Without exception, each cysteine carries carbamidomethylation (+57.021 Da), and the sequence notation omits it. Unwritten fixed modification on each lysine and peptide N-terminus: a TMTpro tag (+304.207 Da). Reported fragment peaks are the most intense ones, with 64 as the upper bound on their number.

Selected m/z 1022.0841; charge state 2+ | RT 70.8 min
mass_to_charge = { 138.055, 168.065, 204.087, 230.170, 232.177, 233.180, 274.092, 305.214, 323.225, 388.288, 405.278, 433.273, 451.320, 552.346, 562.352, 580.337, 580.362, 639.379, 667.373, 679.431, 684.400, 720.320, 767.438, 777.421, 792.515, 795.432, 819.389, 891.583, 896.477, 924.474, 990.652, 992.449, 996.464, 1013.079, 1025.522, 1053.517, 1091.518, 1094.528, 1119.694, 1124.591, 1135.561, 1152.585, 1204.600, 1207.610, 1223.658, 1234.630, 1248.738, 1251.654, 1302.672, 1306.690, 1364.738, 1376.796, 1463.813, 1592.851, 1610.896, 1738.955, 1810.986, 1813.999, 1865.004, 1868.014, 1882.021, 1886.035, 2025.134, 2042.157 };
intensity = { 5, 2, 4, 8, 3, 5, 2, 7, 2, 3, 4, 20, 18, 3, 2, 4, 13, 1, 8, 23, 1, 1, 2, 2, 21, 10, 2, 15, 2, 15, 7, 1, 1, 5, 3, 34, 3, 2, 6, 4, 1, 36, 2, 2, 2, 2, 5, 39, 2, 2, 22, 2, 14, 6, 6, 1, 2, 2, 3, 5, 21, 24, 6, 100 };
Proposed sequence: QFSQEEVVIVEK - almost certain, 99%
Modified residues: only the fixed ones
Elemental formula: C80[13C]14H153N17[15N]4O28
Monoisotopic mass: 2042.1545 Da
Error: -0.4 ppm
Intensity explained: 63%
Cleavages seen: 11 of 11
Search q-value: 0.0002
Source protein: TNF alpha induced protein 8 like 3 (Tnfaip8l3, F1LX20)
Location: 123-134
Order not fixed by the main ion series: none
Ions assigned:
305.214	whole tag
405.278	a(1)
433.273	b(1)
451.320	y(1)
552.346	a(2)
562.352	y(2)-H2O
580.337	b(2)
580.362	y(2)
639.379	a(3)
667.373	b(3)
679.431	y(3)
767.438	a(4)
777.421	b(4)-H2O
792.515	y(4)
795.432	b(4)
891.583	y(5)
896.477	a(5)
924.474	b(5)
990.652	y(6)
1013.079	prec-H2O++
1025.522	a(6)
1053.517	b(6)
1119.694	y(7)
1124.591	a(7)
1135.561	b(7)-NH3
1152.585	b(7)
1223.658	a(8)
1234.630	b(8)-NH3
1248.738	y(8)
1251.654	b(8)
1364.738	b(9)
1376.796	y(9)
1463.813	b(10)
1592.851	b(11)
1610.896	y(11)

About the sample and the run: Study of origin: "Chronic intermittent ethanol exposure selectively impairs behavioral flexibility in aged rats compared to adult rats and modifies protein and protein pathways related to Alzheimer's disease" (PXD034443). The sample originates from Rattus norvegicus. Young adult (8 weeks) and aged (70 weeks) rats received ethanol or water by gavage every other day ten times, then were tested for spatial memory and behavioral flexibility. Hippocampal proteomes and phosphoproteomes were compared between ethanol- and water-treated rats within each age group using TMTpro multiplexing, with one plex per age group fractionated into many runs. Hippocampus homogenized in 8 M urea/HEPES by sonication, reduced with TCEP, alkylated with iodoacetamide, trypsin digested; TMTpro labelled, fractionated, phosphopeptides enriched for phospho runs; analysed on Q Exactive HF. Sample conditions: material: hippocampus; time: aged (70 weeks old at start); tmt mix: ethanol gavage and water gavage rats; fraction: 20. The sample was digested using trypsin. Mass spectrometer: Q Exactive HF.